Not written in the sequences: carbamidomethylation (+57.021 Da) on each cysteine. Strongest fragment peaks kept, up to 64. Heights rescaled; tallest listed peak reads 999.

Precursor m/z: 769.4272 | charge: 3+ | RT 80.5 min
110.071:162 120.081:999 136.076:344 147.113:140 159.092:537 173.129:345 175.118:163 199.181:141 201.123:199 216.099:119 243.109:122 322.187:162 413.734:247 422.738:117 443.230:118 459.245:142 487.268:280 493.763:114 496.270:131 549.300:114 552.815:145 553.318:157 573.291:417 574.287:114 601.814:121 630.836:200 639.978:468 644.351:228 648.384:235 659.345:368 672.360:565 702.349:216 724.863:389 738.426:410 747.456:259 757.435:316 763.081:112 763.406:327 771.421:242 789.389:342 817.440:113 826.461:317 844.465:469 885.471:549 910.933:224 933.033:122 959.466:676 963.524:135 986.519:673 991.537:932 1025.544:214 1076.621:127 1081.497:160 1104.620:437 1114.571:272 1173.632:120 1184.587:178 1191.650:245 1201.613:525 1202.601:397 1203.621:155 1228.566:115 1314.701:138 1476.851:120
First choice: SLNQFQIPVQHYLHELVIK
Conf.: low
Alternatives: none
Assignments: 147.113 (y1) | 738.426 (y12 2+) | 201.123 (b2) | 443.230 (b4) | 173.129 (a2) | 110.071 (immonium H) | 120.081 (immonium F) | 136.076 (immonium Y)
Looks chimeric with: RPGSFVLSFLSQTNVVNHFR (3+, m/z 769.08): 175.118 (y1) | 322.187 (y2) | 459.245 (y3) | 573.291 (y4) | 644.351 (b6) | 672.360 (y5) | 757.435 (b7) | 771.421 (y6) | 844.465 (b8) | 885.471 (y7) | 986.519 (y8) | 991.537 (b9) | 1104.620 (b10) | 1114.571 (y9) | 1191.650 (b11) | 1201.613 (y10)

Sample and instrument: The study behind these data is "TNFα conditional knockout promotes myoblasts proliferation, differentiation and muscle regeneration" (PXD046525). The sample derives from Mus musculus. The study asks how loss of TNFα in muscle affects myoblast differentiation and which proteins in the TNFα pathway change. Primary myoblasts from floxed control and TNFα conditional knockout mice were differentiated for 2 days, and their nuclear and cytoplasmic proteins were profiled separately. The sample: material: primary myoblasts; genotype: floxed control (Tnf flox); time: 2 days differentiation; extract: cytoplasmic protein fraction. The digest was prepared with trypsin. Data were collected with HCD fragmentation on Orbitrap Exploris 480.